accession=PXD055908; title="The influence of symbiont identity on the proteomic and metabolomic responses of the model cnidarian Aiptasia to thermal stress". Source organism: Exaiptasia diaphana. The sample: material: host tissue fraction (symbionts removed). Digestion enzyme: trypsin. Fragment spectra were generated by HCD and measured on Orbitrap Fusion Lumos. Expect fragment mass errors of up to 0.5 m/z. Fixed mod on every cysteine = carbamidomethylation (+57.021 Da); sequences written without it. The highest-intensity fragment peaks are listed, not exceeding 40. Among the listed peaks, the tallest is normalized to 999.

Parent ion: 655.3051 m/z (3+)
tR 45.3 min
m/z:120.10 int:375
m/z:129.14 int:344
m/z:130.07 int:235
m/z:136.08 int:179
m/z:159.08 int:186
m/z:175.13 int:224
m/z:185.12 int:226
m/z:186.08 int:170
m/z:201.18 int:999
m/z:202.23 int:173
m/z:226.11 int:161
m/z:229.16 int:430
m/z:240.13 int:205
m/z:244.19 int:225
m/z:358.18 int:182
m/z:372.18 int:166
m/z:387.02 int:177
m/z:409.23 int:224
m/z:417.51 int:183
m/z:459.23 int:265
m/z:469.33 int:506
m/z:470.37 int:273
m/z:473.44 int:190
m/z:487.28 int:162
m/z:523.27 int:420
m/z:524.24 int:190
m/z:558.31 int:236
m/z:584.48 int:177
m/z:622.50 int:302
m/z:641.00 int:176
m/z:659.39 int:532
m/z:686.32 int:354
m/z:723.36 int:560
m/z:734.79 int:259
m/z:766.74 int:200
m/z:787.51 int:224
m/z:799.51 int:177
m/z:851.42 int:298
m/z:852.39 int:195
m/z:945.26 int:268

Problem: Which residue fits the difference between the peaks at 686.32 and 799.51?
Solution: Spacing 113.19 -> leucine or isoleucine (L/I), residue mass 113.08.

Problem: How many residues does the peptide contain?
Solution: 17 residues in total.

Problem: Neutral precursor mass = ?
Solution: Result 1962.893 Da; calc: (m/z − 1.00728) × 3.

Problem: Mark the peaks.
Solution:
m/z 175.13: y1
m/z 409.23: y3
m/z 523.27: y4
m/z 622.50: y5
m/z 723.36: y6
m/z 851.42: y7
m/z 229.16: b2
m/z 358.18: b3
m/z 487.28: b4
m/z 686.32: b6
m/z 799.51: b7
m/z 201.18: a2
m/z 459.23: a4
m/z 524.24: y4 isotope
m/z 852.39: y7 isotope

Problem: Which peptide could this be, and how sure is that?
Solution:
1) DLEEQALANEQTVNSM[Oxidation]R (99%)

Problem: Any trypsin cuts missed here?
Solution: The peptide contains none.